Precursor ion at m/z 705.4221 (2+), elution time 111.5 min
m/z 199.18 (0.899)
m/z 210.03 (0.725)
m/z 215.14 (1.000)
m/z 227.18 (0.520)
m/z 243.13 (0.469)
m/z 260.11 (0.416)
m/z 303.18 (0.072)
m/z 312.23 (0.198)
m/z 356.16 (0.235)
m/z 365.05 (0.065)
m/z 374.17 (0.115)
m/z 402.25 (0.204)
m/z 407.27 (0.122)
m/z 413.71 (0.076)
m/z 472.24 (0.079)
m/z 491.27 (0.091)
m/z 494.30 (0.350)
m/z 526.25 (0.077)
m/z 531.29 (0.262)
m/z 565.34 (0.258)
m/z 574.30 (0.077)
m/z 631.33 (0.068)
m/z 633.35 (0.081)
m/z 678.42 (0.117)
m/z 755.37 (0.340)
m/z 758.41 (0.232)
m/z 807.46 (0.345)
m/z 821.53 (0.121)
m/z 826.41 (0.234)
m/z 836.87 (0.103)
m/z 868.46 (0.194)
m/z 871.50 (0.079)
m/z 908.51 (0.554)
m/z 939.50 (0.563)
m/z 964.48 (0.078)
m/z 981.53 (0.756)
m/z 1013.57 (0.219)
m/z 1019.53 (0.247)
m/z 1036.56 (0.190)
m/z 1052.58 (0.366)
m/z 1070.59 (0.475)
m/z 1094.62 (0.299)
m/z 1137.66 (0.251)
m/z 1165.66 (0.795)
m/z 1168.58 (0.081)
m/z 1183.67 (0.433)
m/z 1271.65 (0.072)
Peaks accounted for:
a2 199.18
b2 227.18
b9(2+) 491.27
b9 981.53
y9 1013.57
y10-H2O 1052.58
y10 1070.59
b10 1094.62
a11 1137.66
b11 1165.66
y11 1183.67
Proposed sequence: LILGPDRTDIALL
Assignment confidence: secure, 99%
PTMs: none; Molecular formula: C64H112N16O19; Calculated mass: 1408.8290 Da; Share of listed intensity explained: 38%; Protein match: Plasminogen (plg, A0A1S3S8H0); Organism: Salmo salar; Termini: one end was not made by the enzyme

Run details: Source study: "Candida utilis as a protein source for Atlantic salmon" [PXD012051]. Sample species: Salmo salar. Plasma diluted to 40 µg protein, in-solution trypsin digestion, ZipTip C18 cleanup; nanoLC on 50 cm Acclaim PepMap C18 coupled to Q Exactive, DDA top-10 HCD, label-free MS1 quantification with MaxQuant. Experimental condition: material: blood plasma. enzyme=trypsin. Instrument | Q Exactive.